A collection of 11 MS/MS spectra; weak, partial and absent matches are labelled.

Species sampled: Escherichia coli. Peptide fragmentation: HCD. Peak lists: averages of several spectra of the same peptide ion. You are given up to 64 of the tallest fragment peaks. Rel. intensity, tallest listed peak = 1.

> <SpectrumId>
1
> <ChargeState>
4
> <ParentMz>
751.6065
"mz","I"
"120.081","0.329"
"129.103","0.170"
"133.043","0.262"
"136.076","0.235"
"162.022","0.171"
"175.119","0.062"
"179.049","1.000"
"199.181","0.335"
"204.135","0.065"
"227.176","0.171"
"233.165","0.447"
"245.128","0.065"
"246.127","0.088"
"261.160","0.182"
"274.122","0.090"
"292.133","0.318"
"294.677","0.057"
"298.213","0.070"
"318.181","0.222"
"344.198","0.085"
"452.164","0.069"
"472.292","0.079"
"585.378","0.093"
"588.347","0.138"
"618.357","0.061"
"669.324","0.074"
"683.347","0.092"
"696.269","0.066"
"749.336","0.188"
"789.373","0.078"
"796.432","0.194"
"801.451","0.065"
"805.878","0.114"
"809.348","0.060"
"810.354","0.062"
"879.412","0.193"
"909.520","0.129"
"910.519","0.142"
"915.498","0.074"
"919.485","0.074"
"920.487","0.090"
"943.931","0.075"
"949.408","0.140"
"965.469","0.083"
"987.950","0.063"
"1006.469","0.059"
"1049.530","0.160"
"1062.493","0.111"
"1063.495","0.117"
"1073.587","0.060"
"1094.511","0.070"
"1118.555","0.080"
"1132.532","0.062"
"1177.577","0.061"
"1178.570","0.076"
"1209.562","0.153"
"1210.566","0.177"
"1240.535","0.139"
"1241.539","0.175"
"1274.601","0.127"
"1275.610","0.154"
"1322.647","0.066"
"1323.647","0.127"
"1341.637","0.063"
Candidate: KPFVITDNN[+0.9840]SEFIC[+57.0215]DKEFDDIRDGK, medium; else KPFVITDN[+0.9840]NSEFIC[+57.0215]DKEFDDIRDGK, very low
Fragment assignments under the best match: 120.081 -> imm(F) | 129.103 -> y1-H2O | 133.043 -> imm(C(cam)) | 204.135 -> y2 | 294.677 -> y5++ | 472.292 -> b4 | 585.378 -> b5 | 588.347 -> y5 | 669.324 -> y11++ | 749.336 -> y12++ | 801.451 -> b7 | 805.878 -> y13++ | 879.412 -> y14++ | 915.498 -> b8 | 943.931 -> y15++ | 965.469 -> y8 | 1094.511 -> y9

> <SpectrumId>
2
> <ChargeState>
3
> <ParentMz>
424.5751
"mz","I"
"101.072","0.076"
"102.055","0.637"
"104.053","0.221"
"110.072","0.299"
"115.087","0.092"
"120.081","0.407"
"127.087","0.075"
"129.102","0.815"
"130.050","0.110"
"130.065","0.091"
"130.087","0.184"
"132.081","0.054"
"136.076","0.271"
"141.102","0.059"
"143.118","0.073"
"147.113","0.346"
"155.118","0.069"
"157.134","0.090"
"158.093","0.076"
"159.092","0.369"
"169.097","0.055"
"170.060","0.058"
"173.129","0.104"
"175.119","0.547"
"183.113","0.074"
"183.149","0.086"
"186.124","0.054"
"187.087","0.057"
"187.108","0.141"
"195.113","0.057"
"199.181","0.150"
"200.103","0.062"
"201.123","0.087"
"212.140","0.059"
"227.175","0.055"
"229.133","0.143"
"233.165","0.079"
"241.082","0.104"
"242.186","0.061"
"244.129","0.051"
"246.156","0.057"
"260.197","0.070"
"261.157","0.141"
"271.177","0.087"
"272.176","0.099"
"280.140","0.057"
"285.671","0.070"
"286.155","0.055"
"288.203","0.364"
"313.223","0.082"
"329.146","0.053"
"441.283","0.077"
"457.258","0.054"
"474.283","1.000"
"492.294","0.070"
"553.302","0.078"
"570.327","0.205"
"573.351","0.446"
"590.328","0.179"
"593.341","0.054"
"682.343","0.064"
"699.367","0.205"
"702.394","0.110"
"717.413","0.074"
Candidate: KLAQEEVWIR, high
Cleavages seen: 8 of 9
Residues the ladder does not order: K1-L2
Fragment assignments: 101.072 -> imm(Q) | 102.055 -> imm(E) | 158.093 -> y1-NH3 | 159.092 -> imm(W) | 175.119 -> y1 | 212.140 -> b4-H2O++ | 229.133 -> y3-NH3++ | 242.186 -> b2 | 271.177 -> y2-NH3 | 288.203 -> y2 | 313.223 -> b3 | 329.146 -> internal-AQE | 441.283 -> b4 | 457.258 -> y3-NH3 | 474.283 -> y3 | 553.302 -> b5-NH3 | 570.327 -> b5 | 573.351 -> y4 | 682.343 -> b6-NH3 | 699.367 -> b6 | 702.394 -> y5

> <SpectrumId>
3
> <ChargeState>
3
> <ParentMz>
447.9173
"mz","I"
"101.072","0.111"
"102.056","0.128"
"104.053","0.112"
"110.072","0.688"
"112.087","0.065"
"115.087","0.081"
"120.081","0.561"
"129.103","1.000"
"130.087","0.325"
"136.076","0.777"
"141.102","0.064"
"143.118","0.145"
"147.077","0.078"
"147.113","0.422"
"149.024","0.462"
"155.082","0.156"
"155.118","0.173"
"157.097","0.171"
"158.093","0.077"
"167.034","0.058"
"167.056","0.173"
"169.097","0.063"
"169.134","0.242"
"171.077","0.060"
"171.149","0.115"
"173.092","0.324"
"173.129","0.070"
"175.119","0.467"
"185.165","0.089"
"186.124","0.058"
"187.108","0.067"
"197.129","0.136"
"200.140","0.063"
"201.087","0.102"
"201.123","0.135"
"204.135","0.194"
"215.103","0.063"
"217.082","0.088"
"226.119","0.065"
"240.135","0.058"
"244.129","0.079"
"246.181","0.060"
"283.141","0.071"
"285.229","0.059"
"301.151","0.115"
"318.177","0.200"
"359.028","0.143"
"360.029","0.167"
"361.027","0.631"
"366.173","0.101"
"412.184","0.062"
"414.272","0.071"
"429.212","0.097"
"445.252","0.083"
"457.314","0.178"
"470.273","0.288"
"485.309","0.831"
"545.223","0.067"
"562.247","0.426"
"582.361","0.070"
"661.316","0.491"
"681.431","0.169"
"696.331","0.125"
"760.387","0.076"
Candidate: KITAAPVVDENGK, high
Cleavages seen: 8 of 12
Residues the ladder does not order: K1-A4, D9-E10
Fragment assignments: 102.056 -> imm(E) | 129.103 -> y1-H2O | 130.087 -> y1-NH3 | 147.113 -> y1 | 186.124 -> y2-H2O | 187.108 -> y2-NH3 | 204.135 -> y2 | 226.119 -> internal-TAA-H2O | 240.135 -> internal-AAP | 244.129 -> internal-TAA | 301.151 -> y3-NH3 | 318.177 -> y3 | 414.272 -> b4 | 429.212 -> y4-H2O | 457.314 -> a5 | 485.309 -> b5 | 545.223 -> y5-NH3 | 562.247 -> y5 | 582.361 -> b6 | 661.316 -> y6 | 681.431 -> b7 | 760.387 -> y7

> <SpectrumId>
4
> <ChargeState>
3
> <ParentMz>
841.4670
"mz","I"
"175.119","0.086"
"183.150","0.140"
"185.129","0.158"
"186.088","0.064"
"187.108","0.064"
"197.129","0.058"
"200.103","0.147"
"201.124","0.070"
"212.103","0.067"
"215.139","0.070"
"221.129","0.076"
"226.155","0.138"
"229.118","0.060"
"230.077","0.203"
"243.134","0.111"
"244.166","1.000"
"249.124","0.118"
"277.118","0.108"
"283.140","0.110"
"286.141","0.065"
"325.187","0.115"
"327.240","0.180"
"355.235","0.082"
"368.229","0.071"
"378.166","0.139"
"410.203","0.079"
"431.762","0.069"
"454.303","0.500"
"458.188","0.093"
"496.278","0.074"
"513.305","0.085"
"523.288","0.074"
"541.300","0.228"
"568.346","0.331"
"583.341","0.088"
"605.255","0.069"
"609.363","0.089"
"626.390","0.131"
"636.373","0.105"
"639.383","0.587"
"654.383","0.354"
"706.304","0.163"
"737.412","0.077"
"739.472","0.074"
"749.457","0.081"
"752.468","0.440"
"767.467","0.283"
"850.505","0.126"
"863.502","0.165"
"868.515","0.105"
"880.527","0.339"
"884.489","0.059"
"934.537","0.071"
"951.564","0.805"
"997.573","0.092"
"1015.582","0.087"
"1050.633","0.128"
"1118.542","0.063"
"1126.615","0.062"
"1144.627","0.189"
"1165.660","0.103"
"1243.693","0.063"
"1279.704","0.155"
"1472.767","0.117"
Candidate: LAGIGELITFEVNDVAQLANPLPK, high
Cleavages seen: 18 of 23
Residues the ladder does not order: L1-A2, G3-I4, G5-E6, P21-L22, P23-K24
Fragment assignments: 185.129 -> b2 | 186.088 -> internal-AN | 197.129 -> internal-IT-H2O | 200.103 -> internal-AQ | 201.124 -> internal-EV-CO | 212.103 -> internal-NP | 215.139 -> internal-IT | 221.129 -> internal-TF-CO | 226.155 -> y2-H2O | 229.118 -> internal-EV | 230.077 -> internal-ND | 243.134 -> internal-EL | 244.166 -> y2 | 249.124 -> internal-TF | 277.118 -> internal-FE | 283.140 -> internal-ANP | 286.141 -> internal-DVA | 325.187 -> internal-NPL | 327.240 -> a4 | 355.235 -> b4 | 378.166 -> internal-TFE | 454.303 -> y4 | 458.188 -> internal-EVND | 513.305 -> a6 | 523.288 -> b6-H2O | 541.300 -> b6 | 568.346 -> y5 | 626.390 -> a7 | 636.373 -> b7-H2O | 639.383 -> y6 | 654.383 -> b7 | 739.472 -> a8 | 749.457 -> b8-H2O | 752.468 -> y7 | 767.467 -> b8 | 850.505 -> b9-H2O | 863.502 -> y8-NH3 | 868.515 -> b9 | 880.527 -> y8 | 934.537 -> y9-NH3 | 951.564 -> y9 | 997.573 -> b10-H2O | 1015.582 -> b10 | 1050.633 -> y10 | 1126.615 -> b11-H2O | 1144.627 -> b11 | 1165.660 -> y11 | 1243.693 -> b12 | 1279.704 -> y12 | 1472.767 -> b14

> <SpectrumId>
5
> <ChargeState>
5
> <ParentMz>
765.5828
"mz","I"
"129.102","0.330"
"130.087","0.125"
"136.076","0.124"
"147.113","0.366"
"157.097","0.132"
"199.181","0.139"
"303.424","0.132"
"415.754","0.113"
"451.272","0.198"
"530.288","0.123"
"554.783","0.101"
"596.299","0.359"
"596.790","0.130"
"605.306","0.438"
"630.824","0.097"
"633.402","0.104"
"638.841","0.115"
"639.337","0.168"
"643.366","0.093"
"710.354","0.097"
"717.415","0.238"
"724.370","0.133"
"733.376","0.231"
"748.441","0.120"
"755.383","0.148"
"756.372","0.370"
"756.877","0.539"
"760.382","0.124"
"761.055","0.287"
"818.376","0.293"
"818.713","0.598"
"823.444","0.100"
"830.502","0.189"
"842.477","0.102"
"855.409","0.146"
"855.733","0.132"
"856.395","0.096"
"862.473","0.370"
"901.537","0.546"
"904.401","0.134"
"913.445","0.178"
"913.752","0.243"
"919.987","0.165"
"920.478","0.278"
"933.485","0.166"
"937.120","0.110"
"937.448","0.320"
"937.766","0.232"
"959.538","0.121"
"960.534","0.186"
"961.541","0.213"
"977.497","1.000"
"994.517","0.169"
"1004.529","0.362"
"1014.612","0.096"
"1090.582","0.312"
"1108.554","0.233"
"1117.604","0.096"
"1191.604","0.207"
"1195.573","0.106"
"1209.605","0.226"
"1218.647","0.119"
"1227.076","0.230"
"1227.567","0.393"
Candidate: KTSSLSILAIAGVEPYQEKPGEEYM[+15.9949]N[+0.9840]EAQLAHFR, fairly high
Cleavages seen: 11 of 33
Residues the ladder does not order: K1-I7, G12-E14, P15-P20, G21-M25, N26-E27, A28-Q29, A31-R34
Fragment assignments: 136.076 -> imm(Y) | 415.754 -> b8++ | 451.272 -> b9++ | 530.288 -> y4 | 643.366 -> y5 | 717.415 -> b7 | 818.713 -> y20+++ | 830.502 -> b8 | 842.477 -> y7 | 856.395 -> y14++ | 901.537 -> b9 | 913.445 -> b25+++ | 913.752 -> y23+++ | 937.448 -> y24+++ | 1014.612 -> b10 | 1195.573 -> y20-CH4SO++ | 1227.567 -> y20++

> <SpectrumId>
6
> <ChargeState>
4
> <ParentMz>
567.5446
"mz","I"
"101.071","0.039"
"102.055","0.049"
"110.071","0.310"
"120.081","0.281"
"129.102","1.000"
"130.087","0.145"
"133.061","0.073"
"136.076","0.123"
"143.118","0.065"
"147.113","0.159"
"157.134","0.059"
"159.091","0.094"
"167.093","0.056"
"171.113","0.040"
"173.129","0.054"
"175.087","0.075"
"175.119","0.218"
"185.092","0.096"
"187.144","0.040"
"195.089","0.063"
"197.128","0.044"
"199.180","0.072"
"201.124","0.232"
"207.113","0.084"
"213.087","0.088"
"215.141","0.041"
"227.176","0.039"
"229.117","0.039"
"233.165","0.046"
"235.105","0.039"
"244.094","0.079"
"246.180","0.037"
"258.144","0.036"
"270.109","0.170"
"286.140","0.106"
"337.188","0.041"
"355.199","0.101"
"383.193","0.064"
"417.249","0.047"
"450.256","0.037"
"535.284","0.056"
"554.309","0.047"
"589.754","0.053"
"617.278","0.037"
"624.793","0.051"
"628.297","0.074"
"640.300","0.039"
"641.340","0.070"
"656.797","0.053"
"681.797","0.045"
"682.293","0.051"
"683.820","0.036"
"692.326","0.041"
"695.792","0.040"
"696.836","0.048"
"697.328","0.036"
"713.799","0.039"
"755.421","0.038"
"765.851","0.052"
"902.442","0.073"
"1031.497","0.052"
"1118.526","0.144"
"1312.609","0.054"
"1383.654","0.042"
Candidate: LKPDGLLFAGHSENFSHLER, high
Cleavages seen: 11 of 19
Residues the ladder does not order: L1-L7, N14-F15, L18-E19
Fragment assignments: 102.055 -> imm(E) | 110.071 -> imm(H) | 120.081 -> imm(F) | 175.119 -> y1 | 270.109 -> internal-PDG | 286.140 -> internal-DGL | 383.193 -> internal-PDGL | 417.249 -> y3 | 554.309 -> y4 | 628.297 -> y10++ | 641.340 -> y5 | 656.797 -> y11++ | 683.820 -> y12-NH3++ | 692.326 -> y12++ | 765.851 -> y13++ | 902.442 -> y7 | 1031.497 -> y8 | 1118.526 -> y9 | 1312.609 -> y11 | 1383.654 -> y12

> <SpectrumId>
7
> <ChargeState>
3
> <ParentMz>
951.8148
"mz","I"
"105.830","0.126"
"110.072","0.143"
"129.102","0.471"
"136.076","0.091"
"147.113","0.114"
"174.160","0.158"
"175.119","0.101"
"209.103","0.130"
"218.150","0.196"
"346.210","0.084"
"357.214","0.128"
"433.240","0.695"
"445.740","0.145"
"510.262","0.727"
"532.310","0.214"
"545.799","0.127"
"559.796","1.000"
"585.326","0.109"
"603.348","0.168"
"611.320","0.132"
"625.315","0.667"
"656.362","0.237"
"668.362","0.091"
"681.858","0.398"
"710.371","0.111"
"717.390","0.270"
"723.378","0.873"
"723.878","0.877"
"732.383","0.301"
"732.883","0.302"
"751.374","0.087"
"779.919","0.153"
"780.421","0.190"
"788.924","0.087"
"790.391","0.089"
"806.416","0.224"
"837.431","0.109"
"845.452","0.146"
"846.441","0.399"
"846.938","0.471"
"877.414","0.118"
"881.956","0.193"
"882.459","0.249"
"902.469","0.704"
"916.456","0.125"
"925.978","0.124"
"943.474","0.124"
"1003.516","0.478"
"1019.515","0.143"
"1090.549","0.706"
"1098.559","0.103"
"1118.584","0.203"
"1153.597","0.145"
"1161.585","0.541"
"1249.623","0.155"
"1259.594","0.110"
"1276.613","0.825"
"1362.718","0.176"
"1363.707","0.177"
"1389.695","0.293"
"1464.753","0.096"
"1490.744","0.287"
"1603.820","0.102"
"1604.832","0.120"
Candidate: KLDVEAPHEVMLTIDASTGQN[+0.9840]AVSQAK, fairly high; else KLDVEAPHEVMLTIDASTGQ[+0.9840]NAVSQAK, very low
Cleavages seen: 18 of 26
Residues the ladder does not order: K1-D3, V4-E5, P7-H8, D15-A16, S17-G19, Q20-N21
Fragment assignments under the best match: 110.072 -> imm(H) | 129.102 -> y1-H2O | 147.113 -> y1 | 218.150 -> y2 | 346.210 -> y3 | 357.214 -> b3 | 433.240 -> y4 | 445.740 -> b8++ | 510.262 -> b9++ | 532.310 -> y5 | 559.796 -> b10++ | 585.326 -> b5 | 603.348 -> y6 | 625.315 -> b11++ | 656.362 -> b6 | 681.858 -> b12++ | 723.378 -> b13-H2O++ | 723.878 -> b13-H2O++ M+1 | 732.383 -> b13++ | 732.883 -> b13++ M+1 | 779.919 -> b14-H2O++ | 780.421 -> b14-H2O++ M+1 | 788.924 -> b14++ | 837.431 -> b15-H2O++ | 846.441 -> y8 | 881.956 -> b16++ | 882.459 -> b16++ M+1 | 1019.515 -> b9 | 1118.584 -> b10 | 1249.623 -> b11 | 1259.594 -> y13-H2O | 1362.718 -> b12 | 1363.707 -> b12 M+1

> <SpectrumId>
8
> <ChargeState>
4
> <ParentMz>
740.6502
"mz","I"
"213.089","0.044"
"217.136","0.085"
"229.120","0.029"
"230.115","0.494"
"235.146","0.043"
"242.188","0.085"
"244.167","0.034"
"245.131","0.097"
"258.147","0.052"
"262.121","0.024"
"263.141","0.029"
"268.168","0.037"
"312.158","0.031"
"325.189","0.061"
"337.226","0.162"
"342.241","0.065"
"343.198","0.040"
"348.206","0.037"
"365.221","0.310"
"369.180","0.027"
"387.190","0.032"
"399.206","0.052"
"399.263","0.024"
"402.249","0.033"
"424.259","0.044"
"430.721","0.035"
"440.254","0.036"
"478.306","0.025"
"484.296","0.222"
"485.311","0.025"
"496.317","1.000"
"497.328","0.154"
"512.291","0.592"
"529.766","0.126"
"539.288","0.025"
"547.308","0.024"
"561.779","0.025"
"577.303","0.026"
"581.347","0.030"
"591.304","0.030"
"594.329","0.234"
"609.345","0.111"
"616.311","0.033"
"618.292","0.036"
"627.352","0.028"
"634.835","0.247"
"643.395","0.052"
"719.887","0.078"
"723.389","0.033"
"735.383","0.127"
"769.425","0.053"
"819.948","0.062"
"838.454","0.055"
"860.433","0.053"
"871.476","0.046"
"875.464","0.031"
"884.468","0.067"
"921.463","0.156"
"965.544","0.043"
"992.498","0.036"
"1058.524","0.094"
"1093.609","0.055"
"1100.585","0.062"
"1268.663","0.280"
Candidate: LKPLNVN[+0.9840]GQQVETVGIPIHWGFEGVAR, medium; else LKPLN[+0.9840]VNGQQVETVGIPIHWGFEGVAR, very low
Fragment assignments under the best match: 242.188 -> b2 | 258.147 -> internal-TVG | 268.168 -> internal-GIP | 325.189 -> internal-PLN | 348.206 -> internal-PIH | 387.190 -> internal-ETVG | 402.249 -> y4 | 424.259 -> internal-PLNV | 529.766 -> y9++ | 539.288 -> internal-PLNVN[+0.9840] | 547.308 -> b10++ | 577.303 -> y10-H2O++ | 591.304 -> internal-PIHWG | 634.835 -> y11++ | 719.887 -> y13++ | 735.383 -> y7 | 769.425 -> y14++ | 819.948 -> y15++ | 875.464 -> y16-H2O++ | 884.468 -> y16++ | 921.463 -> y8 | 965.544 -> b9 | 1058.524 -> y9 | 1093.609 -> b10 | 1268.663 -> y11

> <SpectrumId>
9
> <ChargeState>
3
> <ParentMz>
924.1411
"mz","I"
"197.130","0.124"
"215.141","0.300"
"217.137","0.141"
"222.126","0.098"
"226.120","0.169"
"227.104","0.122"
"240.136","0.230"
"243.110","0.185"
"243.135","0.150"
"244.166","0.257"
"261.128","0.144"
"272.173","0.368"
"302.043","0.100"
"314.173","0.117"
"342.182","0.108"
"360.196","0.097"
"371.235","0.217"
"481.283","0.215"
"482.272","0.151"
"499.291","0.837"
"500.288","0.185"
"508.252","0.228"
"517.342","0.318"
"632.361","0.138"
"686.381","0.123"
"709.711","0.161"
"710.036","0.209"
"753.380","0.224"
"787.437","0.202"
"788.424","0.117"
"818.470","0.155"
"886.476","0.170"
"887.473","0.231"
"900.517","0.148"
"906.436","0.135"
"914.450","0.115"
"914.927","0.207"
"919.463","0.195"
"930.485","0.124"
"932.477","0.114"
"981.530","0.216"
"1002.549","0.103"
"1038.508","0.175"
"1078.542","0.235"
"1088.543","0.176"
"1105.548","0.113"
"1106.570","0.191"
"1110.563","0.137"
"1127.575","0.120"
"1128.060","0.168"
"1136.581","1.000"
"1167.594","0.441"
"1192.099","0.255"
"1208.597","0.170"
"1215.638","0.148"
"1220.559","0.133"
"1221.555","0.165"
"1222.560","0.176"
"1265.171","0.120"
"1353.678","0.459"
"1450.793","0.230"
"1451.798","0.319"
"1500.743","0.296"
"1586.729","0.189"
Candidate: LEKQPVFDANKFWGEYSVDGLTVK, high
Cleavages seen: 12 of 23
Residues the ladder does not order: L1-E2, P5-V6, F7-K11, S17-V18, G20-K24
Fragment assignments: 197.130 -> internal-PV | 215.141 -> a2 | 226.120 -> internal-QP | 243.135 -> b2 | 371.235 -> b3 | 481.283 -> b4-H2O | 482.272 -> b4-NH3 | 499.291 -> b4 | 500.288 -> b4 M+1 | 517.342 -> y5 | 632.361 -> y6 | 818.470 -> y8 | 981.530 -> y9 | 1038.508 -> y18++ | 1110.563 -> y10 | 1127.575 -> b19++ | 1128.060 -> y20-NH3++ | 1136.581 -> y20++ | 1167.594 -> y11 | 1192.099 -> y21-NH3++ | 1353.678 -> y12 | 1500.743 -> y13

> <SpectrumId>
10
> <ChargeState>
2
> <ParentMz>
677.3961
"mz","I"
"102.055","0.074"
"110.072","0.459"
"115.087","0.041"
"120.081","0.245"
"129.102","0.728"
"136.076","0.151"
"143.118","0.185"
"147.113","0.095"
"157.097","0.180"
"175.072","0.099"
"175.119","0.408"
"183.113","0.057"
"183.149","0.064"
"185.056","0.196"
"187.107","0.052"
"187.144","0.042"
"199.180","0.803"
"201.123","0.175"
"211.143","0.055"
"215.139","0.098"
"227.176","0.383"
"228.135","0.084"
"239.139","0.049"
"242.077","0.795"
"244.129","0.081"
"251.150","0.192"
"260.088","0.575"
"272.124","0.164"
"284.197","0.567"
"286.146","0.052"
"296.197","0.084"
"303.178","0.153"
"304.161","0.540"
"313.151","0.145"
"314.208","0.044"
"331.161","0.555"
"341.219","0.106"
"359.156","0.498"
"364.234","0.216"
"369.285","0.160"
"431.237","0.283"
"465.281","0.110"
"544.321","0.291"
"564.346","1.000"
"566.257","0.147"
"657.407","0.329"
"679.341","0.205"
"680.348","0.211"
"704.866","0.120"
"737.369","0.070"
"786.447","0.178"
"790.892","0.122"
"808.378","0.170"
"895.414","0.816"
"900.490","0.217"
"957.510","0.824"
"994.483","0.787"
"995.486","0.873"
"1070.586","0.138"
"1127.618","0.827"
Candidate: LLGLGNELLQQR, high
Cleavages seen: 10 of 11
Residues the ladder does not order: none
Fragment assignments: 102.055 -> imm(E) | 175.119 -> y1 | 199.180 -> a2 | 227.176 -> b2 | 228.135 -> internal-GLG | 284.197 -> b3 | 303.178 -> y2 | 341.219 -> internal-LGLG | 431.237 -> y3 | 544.321 -> y4 | 657.407 -> y5 | 786.447 -> y6 | 900.490 -> y7 | 957.510 -> y8 | 1070.586 -> y9 | 1127.618 -> y10

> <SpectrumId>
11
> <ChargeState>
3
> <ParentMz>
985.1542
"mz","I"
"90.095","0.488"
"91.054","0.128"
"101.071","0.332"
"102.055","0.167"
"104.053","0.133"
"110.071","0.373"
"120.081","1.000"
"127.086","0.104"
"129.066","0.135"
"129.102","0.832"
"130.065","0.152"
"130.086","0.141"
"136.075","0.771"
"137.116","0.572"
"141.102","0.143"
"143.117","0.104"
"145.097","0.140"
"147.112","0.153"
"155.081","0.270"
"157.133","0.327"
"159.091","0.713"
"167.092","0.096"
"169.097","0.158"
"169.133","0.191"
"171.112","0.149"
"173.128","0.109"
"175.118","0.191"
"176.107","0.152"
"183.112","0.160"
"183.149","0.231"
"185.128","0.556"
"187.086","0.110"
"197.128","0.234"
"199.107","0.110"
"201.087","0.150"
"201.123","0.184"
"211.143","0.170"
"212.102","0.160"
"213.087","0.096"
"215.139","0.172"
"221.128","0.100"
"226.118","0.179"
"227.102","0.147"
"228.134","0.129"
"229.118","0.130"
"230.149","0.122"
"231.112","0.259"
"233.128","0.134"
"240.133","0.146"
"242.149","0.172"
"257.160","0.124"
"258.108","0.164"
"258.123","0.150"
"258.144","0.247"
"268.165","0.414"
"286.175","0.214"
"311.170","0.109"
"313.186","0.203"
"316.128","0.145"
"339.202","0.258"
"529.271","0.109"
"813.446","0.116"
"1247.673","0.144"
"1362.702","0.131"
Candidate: LATAWEGFTKGDWQN[+0.9840]EVNVRDFIQK, fairly high
Cleavages seen: 6 of 24
Residues the ladder does not order: L1-A2, A4-Q14, E16-D21, F22-Q24
Fragment assignments: 101.071 -> imm(Q) | 102.055 -> imm(E) | 120.081 -> imm(F) | 129.102 -> y1-H2O | 130.086 -> y1-NH3 | 147.112 -> y1 | 157.133 -> a2 | 159.091 -> imm(W) | 185.128 -> b2 | 257.160 -> y2-H2O | 258.144 -> y2-NH3 | 268.165 -> y4++ | 286.175 -> b3 | 313.186 -> internal-VNV | 339.202 -> b4-H2O | 1247.673 -> y10 | 1362.702 -> y11